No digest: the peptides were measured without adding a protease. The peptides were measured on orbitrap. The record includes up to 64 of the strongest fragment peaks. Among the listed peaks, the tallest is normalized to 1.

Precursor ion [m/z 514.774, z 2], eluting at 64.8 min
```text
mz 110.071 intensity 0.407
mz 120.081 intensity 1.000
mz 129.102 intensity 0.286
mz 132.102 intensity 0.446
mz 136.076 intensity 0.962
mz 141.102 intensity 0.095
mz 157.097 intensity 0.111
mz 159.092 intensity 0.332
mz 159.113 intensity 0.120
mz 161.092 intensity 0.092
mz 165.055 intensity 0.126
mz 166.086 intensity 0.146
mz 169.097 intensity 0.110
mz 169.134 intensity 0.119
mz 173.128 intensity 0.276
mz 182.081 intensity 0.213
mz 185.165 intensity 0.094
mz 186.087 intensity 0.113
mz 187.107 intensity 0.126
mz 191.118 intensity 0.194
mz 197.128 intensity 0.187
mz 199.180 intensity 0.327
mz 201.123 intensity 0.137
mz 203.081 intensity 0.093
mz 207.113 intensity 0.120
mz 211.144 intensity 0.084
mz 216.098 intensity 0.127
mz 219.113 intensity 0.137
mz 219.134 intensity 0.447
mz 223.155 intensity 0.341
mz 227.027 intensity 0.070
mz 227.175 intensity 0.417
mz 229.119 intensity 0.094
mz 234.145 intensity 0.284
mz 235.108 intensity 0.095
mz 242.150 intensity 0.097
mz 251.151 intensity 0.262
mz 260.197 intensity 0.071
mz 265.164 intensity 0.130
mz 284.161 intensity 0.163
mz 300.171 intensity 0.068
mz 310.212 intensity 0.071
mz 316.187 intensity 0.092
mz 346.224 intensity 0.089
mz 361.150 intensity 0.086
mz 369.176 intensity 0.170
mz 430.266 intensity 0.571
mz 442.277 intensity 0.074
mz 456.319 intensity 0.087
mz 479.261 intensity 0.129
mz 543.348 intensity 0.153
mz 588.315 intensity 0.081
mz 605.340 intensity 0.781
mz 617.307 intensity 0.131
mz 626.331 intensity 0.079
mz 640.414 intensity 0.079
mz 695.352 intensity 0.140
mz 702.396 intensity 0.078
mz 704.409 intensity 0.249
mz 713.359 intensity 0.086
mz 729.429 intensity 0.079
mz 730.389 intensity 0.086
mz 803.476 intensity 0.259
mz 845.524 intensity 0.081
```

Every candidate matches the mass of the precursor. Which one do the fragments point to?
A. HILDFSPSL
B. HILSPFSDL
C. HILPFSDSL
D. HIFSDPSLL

The answer is HILDFSPSL, option A.

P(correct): 0.99
What each peak is:
m/z 132.102: y1
m/z 219.134: y2
m/z 316.187: y3
m/z 251.151: b2
m/z 479.261: b4
m/z 626.331: b5
m/z 713.359: b6
m/z 201.123: y2-H2O
m/z 346.224: b3-H2O
m/z 695.352: b6-H2O
m/z 223.155: a2
m/z 110.071: imm(H)
m/z 120.081: imm(F)